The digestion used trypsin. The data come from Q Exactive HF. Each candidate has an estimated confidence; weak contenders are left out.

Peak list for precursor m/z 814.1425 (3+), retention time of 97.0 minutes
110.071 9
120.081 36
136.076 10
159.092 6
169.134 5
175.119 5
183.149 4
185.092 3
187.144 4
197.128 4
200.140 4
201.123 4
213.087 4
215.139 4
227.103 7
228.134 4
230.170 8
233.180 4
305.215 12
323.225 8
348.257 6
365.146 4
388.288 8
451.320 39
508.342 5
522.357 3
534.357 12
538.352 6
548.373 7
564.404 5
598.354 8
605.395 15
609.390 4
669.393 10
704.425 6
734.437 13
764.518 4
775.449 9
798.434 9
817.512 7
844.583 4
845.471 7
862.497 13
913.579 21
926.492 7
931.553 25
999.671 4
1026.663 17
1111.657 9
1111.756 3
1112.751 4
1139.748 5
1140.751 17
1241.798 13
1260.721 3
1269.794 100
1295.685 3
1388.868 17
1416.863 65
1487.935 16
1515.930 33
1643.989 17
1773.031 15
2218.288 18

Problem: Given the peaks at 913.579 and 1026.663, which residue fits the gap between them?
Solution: Peak-to-peak difference 113.084; matches leucine or isoleucine (L/I), residue mass 113.084.

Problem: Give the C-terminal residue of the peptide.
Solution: K = lysine.

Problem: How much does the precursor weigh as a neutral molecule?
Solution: Using (m/z − 1.00728) × 3, the mass is 2439.406 Da.

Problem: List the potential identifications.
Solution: [TMTpro]-RLPLEILEFVQEAM[Oxidation]K[TMTpro]
Est. probability: 99%
Also possible: none

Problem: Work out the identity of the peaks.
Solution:
y(1) 451.320
y(2) 598.354
y(3) 669.393
y(4) 798.434
y(5) 926.492
b(5) 913.579
b(6) 1026.663
b(7) 1139.748
y(2)-CH4SO 534.357
y(3)-CH4SO 605.395
y(4)-CH4SO 734.437
y(5)-CH4SO 862.497
a(7) 1111.756
Imm-F 120.081
whole tag 305.215
a(7) isotope 1112.751

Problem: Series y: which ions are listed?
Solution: y1, y2, y3, y4 and y5.

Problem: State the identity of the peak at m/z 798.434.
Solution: The peak at m/z 798.434 is assigned to y(4), which represents the last 4 residues (EAMK), charge 1+.

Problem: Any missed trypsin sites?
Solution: 1 left uncut: after R1.

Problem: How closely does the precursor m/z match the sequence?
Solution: The error is 0.0 ppm, given a calculated m/z of 814.1425.